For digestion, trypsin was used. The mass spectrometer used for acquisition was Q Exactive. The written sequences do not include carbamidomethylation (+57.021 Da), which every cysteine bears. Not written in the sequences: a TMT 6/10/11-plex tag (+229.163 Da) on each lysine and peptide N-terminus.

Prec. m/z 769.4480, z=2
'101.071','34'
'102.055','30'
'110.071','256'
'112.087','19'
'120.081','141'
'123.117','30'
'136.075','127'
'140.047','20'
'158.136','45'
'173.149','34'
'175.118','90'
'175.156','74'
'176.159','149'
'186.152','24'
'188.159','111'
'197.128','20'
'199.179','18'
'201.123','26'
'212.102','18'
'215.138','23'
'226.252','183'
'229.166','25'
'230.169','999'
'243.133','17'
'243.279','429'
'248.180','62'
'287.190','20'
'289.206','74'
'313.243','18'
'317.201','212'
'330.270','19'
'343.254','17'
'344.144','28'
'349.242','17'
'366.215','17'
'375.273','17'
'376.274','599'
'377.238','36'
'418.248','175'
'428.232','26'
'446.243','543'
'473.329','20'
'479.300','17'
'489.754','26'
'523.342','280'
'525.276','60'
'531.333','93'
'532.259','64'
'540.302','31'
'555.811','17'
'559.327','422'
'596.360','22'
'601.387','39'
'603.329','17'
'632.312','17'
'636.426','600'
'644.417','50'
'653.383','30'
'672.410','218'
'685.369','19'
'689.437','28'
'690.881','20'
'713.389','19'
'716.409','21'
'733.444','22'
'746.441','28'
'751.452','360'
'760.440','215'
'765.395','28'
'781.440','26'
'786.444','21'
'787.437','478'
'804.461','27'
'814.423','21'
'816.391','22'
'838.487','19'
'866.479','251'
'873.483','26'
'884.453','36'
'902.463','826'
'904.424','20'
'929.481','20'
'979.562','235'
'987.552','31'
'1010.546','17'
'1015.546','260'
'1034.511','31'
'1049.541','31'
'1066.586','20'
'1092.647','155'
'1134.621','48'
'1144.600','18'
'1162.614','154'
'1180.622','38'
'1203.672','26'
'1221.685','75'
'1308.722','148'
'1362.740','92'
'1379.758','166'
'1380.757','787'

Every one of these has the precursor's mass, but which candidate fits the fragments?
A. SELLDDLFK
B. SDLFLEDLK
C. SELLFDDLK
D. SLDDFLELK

A, peptide SELLDDLFK.

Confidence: 99%
Fragment matches: 102.055 = immonium E, 120.081 = immonium F, 215.138 = internal EL-CO, 230.169 = cleaved tag, 243.133 = internal EL, 289.206 = a1, 317.201 = b1, 344.144 = internal LDD, 376.274 = y1, 418.248 = a2, 428.232 = b2-H2O, 446.243 = b2, 523.342 = y2, 531.333 = a3, 559.327 = b3, 636.426 = y3, 644.417 = a4, 672.410 = b4, 733.444 = y4-H2O, 751.452 = y4, 760.440 = prec-H2O++, 787.437 = b5, 866.479 = y5, 884.453 = b6-H2O, 902.463 = b6, 979.562 = y6, 987.552 = a7, 1015.546 = b7, 1092.647 = y7, 1134.621 = a8, 1144.600 = b8-H2O, 1162.614 = b8, 1203.672 = y8-H2O, 1221.685 = y8